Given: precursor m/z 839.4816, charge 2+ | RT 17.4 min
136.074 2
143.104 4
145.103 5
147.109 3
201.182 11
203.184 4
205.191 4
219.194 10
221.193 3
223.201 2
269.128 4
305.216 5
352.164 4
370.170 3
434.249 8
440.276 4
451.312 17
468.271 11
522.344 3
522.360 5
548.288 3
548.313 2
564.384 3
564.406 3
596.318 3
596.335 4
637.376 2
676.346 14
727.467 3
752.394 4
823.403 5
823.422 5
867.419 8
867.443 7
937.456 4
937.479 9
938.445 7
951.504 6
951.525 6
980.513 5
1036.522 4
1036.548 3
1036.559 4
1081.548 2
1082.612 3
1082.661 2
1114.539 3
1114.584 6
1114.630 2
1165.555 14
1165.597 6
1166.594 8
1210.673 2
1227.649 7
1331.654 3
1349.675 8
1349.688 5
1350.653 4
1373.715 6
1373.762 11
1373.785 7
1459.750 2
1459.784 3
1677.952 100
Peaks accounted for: imm(Y) 136.07, tag ion 305.22, a1 440.28, y1 451.31, b1 468.27, y2 564.41, b2 596.34, y3 727.47, b6 951.53, y7 1082.66, b7 1114.58, b8 1227.65
ID: (+304.21)-YQGANLYIK(+304.21) (confidence 55%); (+304.21)-YQGANLYLK(+304.21) (confidence 40%)
Neutral mass: 1676.949 Da

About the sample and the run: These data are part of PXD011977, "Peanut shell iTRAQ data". Source species: Arachis hypogaea. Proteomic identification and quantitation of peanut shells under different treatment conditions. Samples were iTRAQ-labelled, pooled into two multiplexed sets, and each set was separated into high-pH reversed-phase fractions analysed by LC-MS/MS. The sample: run type: fraction series; material: shell; extract: high-pH reversed-phase peptide fraction; itraq channels: mixed treatment conditions. Cleavage enzyme: trypsin. Run on TripleTOF 5600.